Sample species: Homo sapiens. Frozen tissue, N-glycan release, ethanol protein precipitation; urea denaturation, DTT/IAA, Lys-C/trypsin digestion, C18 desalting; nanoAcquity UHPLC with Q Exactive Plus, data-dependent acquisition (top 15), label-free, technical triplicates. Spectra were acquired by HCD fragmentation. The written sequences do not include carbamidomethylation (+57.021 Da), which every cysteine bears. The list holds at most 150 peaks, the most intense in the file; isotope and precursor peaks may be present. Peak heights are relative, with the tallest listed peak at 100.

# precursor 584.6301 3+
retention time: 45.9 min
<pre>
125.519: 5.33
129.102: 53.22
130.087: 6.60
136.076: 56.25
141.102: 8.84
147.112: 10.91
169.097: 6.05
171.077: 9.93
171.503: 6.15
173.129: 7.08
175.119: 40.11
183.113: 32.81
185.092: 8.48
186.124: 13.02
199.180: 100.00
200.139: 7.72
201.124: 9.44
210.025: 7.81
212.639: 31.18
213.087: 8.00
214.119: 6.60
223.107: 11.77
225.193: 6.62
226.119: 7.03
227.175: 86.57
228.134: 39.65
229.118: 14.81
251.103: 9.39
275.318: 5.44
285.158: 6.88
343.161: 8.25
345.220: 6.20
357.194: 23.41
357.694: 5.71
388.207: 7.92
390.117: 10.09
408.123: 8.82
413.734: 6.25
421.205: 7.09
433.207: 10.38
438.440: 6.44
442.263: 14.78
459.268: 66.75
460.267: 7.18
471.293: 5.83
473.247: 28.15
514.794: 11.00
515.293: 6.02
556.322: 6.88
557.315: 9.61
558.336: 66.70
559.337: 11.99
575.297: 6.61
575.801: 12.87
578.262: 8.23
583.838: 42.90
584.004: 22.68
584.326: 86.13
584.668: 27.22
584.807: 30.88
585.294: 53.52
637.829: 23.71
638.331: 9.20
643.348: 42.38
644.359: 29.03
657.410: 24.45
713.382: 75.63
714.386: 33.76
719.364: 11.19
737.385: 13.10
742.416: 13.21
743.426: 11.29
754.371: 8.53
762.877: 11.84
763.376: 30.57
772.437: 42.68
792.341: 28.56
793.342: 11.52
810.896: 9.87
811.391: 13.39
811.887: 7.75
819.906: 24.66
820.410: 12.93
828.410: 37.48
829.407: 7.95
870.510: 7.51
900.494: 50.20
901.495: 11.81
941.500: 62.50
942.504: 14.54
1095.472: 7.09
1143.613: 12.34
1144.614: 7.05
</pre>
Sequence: LNSYMN(+0.98)KQDVVNAVR - 0.99
Mods: deamidation on N6
Theoretical neutral mass: 1750.8672 Da
Bond coverage: 13 of 14
Protein match: Collagen alpha-3(VI) chain (COL6A3, P12111)
Residues: 1082-1096
Organism: Homo sapiens
Order not fixed by the main ion series: A13-V14
Peak annotations: imm(Y) at 136.08, y1 at 175.12, a2 at 200.14, b2 at 228.13, int(VNA) at 285.16, int(QDV) at 343.16, y3 at 345.22, y4 at 459.27, y9++ at 514.79, y9++ 13C at 515.29, y5 at 558.34, y5 13C at 559.34, y11++ at 637.83, y11++ 13C at 638.33, y6 at 657.41, y12++ at 719.36, y13-NH3++ at 754.37, y13++ at 762.88, y7 at 772.44, y14-H2O++ at 810.90, y14-NH3++ at 811.39, y14-NH3++ 13C at 811.89, y14++ at 819.91, y14++ 13C at 820.41, y8 at 900.49, y8 13C at 901.50, b9 at 1095.47, y10 at 1143.61, y10 13C at 1144.61